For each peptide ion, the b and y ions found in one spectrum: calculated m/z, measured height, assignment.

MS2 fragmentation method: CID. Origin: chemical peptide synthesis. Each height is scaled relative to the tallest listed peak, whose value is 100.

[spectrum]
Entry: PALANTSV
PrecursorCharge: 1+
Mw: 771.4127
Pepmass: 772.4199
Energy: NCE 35
mass & intensity (%) & Annotation \\
655.34 & 100.0 & b7 \\
467.26 & 85.7 & b5 \\
568.31 & 82.9 & b6 \\
353.22 & 57.1 & b4 \\
604.33 & 42.8 & y6 \\
282.18 & 34.3 & b3 \\
491.25 & 20.0 & y5 \\
420.21 & 14.3 & y4 \\
675.37 & 8.6 & y7 \\
306.17 & 5.7 & y3 \\

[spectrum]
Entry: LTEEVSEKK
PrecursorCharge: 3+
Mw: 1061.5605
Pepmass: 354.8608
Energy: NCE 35
mass & intensity (%) & Annotation \\
475.25 & 100.0 & y8^2 \\
424.72 & 84.3 & y7^2 \\
215.14 & 20.5 & b2 \\
295.68 & 15.7 & y5^2 \\
275.21 & 6.0 & y2 \\
473.22 & 6.0 & b4 \\
491.28 & 6.0 & y4 \\
344.18 & 3.6 & b3 \\
138.11 & 2.4 & y2^2 \\
246.14 & 2.4 & y4^2 \\
458.73 & 2.4 & b8^2 \\
147.11 & 1.2 & y1 \\
404.25 & 1.2 & y3 \\
719.39 & 1.2 & y6 \\

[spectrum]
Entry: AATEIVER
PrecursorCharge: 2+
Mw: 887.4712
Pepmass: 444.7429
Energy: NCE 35
mass & intensity (%) & Annotation \\
373.71 & 100.0 & y6^2 \\
403.23 & 50.0 & y3 \\
746.40 & 47.0 & y6 \\
516.31 & 43.0 & y4 \\
486.26 & 25.0 & b5 \\
645.36 & 22.0 & y5 \\
304.16 & 20.0 & y2 \\
585.32 & 15.0 & b6 \\
244.13 & 11.0 & b3 \\
714.37 & 9.0 & b7 \\
143.08 & 8.0 & b2 \\
175.12 & 8.0 & y1 \\
409.22 & 6.0 & y7^2 \\
817.44 & 1.0 & y7 \\

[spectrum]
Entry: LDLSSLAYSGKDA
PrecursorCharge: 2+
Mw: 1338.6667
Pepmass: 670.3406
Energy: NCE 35
mass & intensity (%) & Annotation \\
625.82 & 100.0 & b12^2 \\
640.29 & 78.0 & y6 \\
711.33 & 67.0 & y7 \\
477.23 & 56.0 & y5 \\
998.48 & 40.0 & y10 \\
1135.60 & 35.0 & b11 \\
911.45 & 33.0 & y9 \\
629.35 & 26.0 & b6 \\
863.45 & 25.0 & b8 \\
1111.56 & 24.0 & y11 \\
824.41 & 23.0 & y8 \\
700.39 & 22.0 & b7 \\
390.20 & 19.0 & y4 \\
556.29 & 19.0 & y11^2 \\
950.48 & 12.0 & b9 \\
516.27 & 9.0 & b5 \\
229.12 & 8.0 & b2 \\
342.20 & 7.0 & b3 \\
429.23 & 7.0 & b4 \\
333.18 & 6.0 & y3 \\
1007.50 & 6.0 & b10 \\
205.08 & 5.0 & y2 \\
1226.59 & 4.0 & y12 \\
568.30 & 3.0 & b11^2 \\
1250.63 & 3.0 & b12 \\
499.74 & 2.0 & y10^2 \\
613.80 & 2.0 & y12^2 \\

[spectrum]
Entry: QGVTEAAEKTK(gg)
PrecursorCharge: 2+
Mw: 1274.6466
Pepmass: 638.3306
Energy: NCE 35
mass & intensity (%) & Annotation \\
761.42 & 100.0 & y6 \\
690.38 & 94.0 & y5 \\
619.34 & 72.0 & y4 \\
490.30 & 70.0 & y3 \\
991.51 & 60.0 & y8 \\
362.20 & 48.0 & y2 \\
261.16 & 38.0 & y1 \\
574.30 & 33.0 & y10^2 \\
890.46 & 27.0 & y7 \\
285.16 & 25.0 & b3 \\
1015.51 & 23.0 & b10 \\
496.26 & 20.0 & y8^2 \\
786.36 & 18.0 & b8 \\
586.28 & 17.0 & b6 \\
914.46 & 17.0 & b9 \\
545.79 & 14.0 & y9^2 \\
515.25 & 13.0 & b5 \\
657.32 & 7.0 & b7 \\
386.20 & 6.0 & b4 \\
508.26 & 5.0 & b10^2 \\
345.69 & 4.0 & y5^2 \\
457.73 & 3.0 & b9^2 \\
1090.57 & 3.0 & y9 \\
186.09 & 2.0 & b2 \\
381.21 & 2.0 & y6^2 \\
445.73 & 2.0 & y7^2 \\
1147.60 & 2.0 & y10 \\

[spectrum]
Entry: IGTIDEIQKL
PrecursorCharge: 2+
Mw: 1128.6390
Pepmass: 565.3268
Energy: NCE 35
mass & intensity (%) & Annotation \\
499.78 & 100.0 & b9^2 \\
745.41 & 89.6 & y6 \\
870.46 & 79.3 & b8 \\
500.27 & 51.7 & b5 \\
260.20 & 44.8 & y2 \\
385.24 & 24.1 & b4 \\
501.34 & 24.1 & y4 \\
272.16 & 20.7 & b3 \\
998.55 & 20.7 & b9 \\
388.26 & 17.2 & y3 \\
630.38 & 17.2 & y5 \\
508.78 & 13.8 & y9^2 \\
742.40 & 13.8 & b7 \\
858.49 & 13.8 & y7 \\
629.31 & 10.3 & b6 \\
429.75 & 3.4 & y7^2 \\
480.27 & 3.4 & y8^2 \\

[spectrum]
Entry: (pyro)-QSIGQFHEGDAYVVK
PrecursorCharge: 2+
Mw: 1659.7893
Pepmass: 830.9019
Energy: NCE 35
mass & intensity (%) & Annotation \\
1017.50 & 100.0 & y9 \\
1082.45 & 81.0 & b10 \\
1415.62 & 76.0 & b13 \\
1316.55 & 73.0 & b12 \\
579.35 & 65.0 & y5 \\
1153.49 & 64.0 & b11 \\
880.44 & 61.0 & y8 \\
751.40 & 60.0 & y7 \\
1164.57 & 58.0 & y10 \\
910.41 & 48.0 & b8 \\
781.36 & 40.0 & b7 \\
1514.69 & 38.0 & b14 \\
675.33 & 26.0 & y12^2 \\
644.30 & 25.0 & b6 \\
731.87 & 24.0 & y13^2 \\
369.18 & 18.0 & b4 \\
497.24 & 17.0 & b5 \\
509.25 & 14.0 & y9^2 \\
582.79 & 14.0 & y10^2 \\
345.25 & 11.0 & y3 \\
246.18 & 10.0 & y2 \\
508.31 & 10.0 & y4 \\
312.16 & 9.0 & b3 \\
694.38 & 7.0 & y6 \\
967.43 & 7.0 & b9 \\
577.25 & 6.0 & b11^2 \\
658.78 & 5.0 & b12^2 \\
708.31 & 4.0 & b13^2 \\
541.73 & 3.0 & b10^2 \\
646.82 & 2.0 & y11^2 \\
757.85 & 2.0 & b14^2 \\
775.39 & 2.0 & y14^2 \\
1349.65 & 2.0 & y12 \\
1292.63 & 1.0 & y11 \\

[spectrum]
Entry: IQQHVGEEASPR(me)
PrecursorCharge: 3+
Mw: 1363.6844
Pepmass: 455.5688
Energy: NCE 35
mass & intensity (%) & Annotation \\
444.26 & 100.0 & y4 \\
562.28 & 96.0 & y10^2 \\
626.31 & 50.0 & y11^2 \\
373.22 & 37.0 & y3 \\
242.15 & 31.0 & b2 \\
573.30 & 24.0 & y5 \\
429.72 & 20.0 & y8^2 \\
496.74 & 20.0 & b9^2 \\
286.19 & 18.0 & y2 \\
507.27 & 18.0 & b4 \\
759.36 & 18.0 & y7 \\
396.70 & 16.0 & b7^2 \\
498.25 & 10.0 & y9^2 \\
606.34 & 9.0 & b5 \\
303.67 & 6.0 & b5^2 \\
663.36 & 6.0 & b6 \\
540.26 & 5.0 & b10^2 \\
702.34 & 5.0 & y6 \\
792.40 & 5.0 & b7 \\
187.11 & 4.0 & y3^2 \\
189.13 & 4.0 & y1 \\
858.43 & 4.0 & y8 \\
287.15 & 3.0 & y5^2 \\
332.18 & 3.0 & b6^2 \\
370.21 & 3.0 & b3 \\
380.19 & 3.0 & y7^2 \\
461.22 & 3.0 & b8^2 \\
222.63 & 2.0 & y4^2 \\
254.14 & 2.0 & b4^2 \\
351.67 & 2.0 & y6^2 \\
588.79 & 2.0 & b11^2 \\
921.44 & 2.0 & b8 \\

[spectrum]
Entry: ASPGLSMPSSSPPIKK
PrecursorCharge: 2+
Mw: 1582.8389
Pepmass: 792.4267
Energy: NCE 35
mass & intensity (%) & Annotation \\
713.39 & 100.0 & y14^2 \\
940.55 & 33.0 & y9 \\
1158.62 & 10.0 & y11 \\
582.40 & 7.0 & y5 \\
1071.59 & 6.0 & y10 \\
644.31 & 5.0 & b7 \\
513.27 & 3.0 & b6 \\
756.46 & 3.0 & y7 \\
1002.46 & 3.0 & b11 \\
426.23 & 2.0 & b5 \\
636.36 & 2.0 & y12^2 \\
664.87 & 2.0 & y13^2 \\
669.43 & 2.0 & y6 \\
485.34 & 1.0 & y4 \\
843.49 & 1.0 & y8 \\
1196.56 & 1.0 & b13 \\
1309.65 & 1.0 & b14 \\
1437.74 & 1.0 & b15 \\